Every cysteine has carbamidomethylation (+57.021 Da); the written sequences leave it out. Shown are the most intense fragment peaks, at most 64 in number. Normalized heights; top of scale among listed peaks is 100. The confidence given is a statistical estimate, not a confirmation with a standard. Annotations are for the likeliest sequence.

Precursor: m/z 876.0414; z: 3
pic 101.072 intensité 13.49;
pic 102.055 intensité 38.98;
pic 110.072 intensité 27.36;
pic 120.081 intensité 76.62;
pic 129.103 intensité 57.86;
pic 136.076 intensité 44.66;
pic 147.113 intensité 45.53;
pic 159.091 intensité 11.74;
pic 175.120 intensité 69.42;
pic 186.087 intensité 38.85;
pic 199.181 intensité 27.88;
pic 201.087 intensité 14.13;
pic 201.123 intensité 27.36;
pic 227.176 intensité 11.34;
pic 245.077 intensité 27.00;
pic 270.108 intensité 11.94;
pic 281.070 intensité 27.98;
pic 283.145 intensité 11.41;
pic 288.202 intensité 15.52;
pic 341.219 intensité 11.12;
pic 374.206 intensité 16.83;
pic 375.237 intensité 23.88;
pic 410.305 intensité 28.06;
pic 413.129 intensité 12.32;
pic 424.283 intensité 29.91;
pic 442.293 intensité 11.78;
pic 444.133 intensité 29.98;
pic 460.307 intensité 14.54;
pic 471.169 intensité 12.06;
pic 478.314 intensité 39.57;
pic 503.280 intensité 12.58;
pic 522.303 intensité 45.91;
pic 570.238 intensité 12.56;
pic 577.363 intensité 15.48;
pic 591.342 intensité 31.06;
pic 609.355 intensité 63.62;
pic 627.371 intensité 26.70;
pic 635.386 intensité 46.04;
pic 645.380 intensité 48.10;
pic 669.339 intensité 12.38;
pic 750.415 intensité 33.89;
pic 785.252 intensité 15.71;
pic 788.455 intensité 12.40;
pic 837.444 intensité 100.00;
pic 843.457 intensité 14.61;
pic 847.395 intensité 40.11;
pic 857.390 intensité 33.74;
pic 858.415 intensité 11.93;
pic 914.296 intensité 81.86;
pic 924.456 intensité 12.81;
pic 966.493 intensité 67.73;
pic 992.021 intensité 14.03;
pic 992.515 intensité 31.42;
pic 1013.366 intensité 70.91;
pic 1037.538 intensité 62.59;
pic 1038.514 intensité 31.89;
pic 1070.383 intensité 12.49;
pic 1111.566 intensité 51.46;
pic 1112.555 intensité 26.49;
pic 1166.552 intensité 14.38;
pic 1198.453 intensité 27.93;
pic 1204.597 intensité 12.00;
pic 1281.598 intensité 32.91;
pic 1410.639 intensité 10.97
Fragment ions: 101.072 -> imm. Q | 102.055 -> imm. E | 110.072 -> imm. H | 120.081 -> imm. F | 136.076 -> imm. Y | 175.120 -> y1 | 288.202 -> y2 | 375.237 -> y3 | 522.303 -> y4 | 570.238 -> int. PEDEV | 635.386 -> y5 | 750.415 -> y6 | 837.444 -> y7 | 966.493 -> y8 | 1037.538 -> y9 | 1166.552 -> y10 | 1198.453 -> b10-17 | 1281.598 -> y11 | 1410.639 -> y12
Leading candidate: CHYPEDEVGQEDEAESDIFSIR via the M+1 peak (prob. 0.90)
Chemical formula: C110H161N29O44S | Calculated mass: 2624.0973 Da | Bond coverage: 12 of 21 | Protein match: Complement component 1 Q subcomponent-binding protein, mitochondrial (C1QBP, Q07021) | Residues: 186-207 | Precursor neutral mass: 2625.102 Da (M+1 peak)

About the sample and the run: Species of origin: Homo sapiens. Sample conditions: material: liver tissue; method: LC-MS/MS, Q Exactive HF. The spectra were recorded with HCD fragmentation.